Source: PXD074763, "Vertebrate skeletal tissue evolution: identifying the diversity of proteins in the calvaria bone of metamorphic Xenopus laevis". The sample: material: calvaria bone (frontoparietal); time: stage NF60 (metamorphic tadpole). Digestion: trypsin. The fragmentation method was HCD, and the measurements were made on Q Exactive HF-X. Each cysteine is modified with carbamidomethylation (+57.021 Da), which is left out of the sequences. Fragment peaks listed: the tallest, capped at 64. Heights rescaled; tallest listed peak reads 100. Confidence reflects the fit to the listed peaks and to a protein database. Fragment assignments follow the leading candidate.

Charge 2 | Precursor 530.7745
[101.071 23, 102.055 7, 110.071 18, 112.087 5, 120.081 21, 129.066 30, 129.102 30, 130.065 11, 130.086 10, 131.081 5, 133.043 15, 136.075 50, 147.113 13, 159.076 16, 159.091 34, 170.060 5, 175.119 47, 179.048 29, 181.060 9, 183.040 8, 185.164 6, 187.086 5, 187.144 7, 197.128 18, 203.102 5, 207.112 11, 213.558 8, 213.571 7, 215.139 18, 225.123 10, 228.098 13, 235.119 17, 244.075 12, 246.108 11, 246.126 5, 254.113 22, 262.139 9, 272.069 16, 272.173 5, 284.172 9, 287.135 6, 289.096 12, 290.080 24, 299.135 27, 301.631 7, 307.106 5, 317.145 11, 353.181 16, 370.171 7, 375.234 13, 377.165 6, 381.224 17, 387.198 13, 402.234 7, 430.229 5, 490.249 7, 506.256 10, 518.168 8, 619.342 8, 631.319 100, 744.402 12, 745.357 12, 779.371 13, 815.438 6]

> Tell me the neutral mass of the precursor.
With 1.00728 as the proton mass, (m/z − 1.00728) × 2 = 1059.534 Da.

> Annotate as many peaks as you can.
112.087 imm. R-17 | 120.081 imm. F | 131.081 a2 | 159.076 b2 | 175.119 y1 | 228.098 b3-18 | 246.108 b3 | 299.135 b4-18 | 317.145 b4 | 370.171 y3-17 | 387.198 y3 | 402.234 a5 | 430.229 b5 | 631.319 y5 | 744.402 y6 | 815.438 y7

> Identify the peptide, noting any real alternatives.
TGSALPFPDR (secure)

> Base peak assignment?
That's y5 at m/z 631.319, in other words the last 5 residues (PFPDR), charge 1+.

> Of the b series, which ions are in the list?
b2, b3, b4 and b5.

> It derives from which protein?
Fibronectin type III domain-containing protein 1 (fndc1.L, A0A1L8G7K9), residues 1043 to 1052.